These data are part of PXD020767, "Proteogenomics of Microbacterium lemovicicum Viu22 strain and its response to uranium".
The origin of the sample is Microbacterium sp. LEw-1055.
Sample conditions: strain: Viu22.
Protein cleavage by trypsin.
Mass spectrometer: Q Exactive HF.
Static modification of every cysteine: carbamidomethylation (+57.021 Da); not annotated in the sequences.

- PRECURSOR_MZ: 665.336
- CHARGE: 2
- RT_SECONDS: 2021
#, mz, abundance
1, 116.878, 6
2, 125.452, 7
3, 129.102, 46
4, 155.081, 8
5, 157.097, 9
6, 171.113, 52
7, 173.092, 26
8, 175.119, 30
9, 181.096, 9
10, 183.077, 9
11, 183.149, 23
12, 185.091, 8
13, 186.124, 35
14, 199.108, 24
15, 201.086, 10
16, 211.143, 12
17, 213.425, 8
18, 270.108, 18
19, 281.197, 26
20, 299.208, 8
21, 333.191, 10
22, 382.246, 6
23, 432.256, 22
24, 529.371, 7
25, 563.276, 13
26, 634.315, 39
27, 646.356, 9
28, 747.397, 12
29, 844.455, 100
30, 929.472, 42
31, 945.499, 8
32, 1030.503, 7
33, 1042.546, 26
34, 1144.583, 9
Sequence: EASPTPLATEGTR (confidence 99%)
Elemental formula: C55H92N16O22 | Matched intensity: 64% | Bonds covered: 9 of 12 | Order not shown by the fragments: E1-A2, T9-E10, G11-T12
Assigned peaks: 157.097 int(SP-CO), 171.113 int(PT-CO), 173.092 a2, 175.119 y1, 181.096 int(PT-H2O), 183.077 b2-H2O, 183.149 int(PL-CO), 185.091 int(SP), 199.108 int(PT), 201.086 b2, 211.143 int(PL), 270.108 b3-H2O, 333.191 y3, 563.276 y5, 634.315 y6, 747.397 y7, 844.455 y8, 945.499 y9, 1042.546 y10
Looks chimeric with: GKLTPADVDGTVR/2 at m/z 664.86, with 186.124 b2, 299.208 b3, 432.256 y4, 646.356 y6, 929.472 y9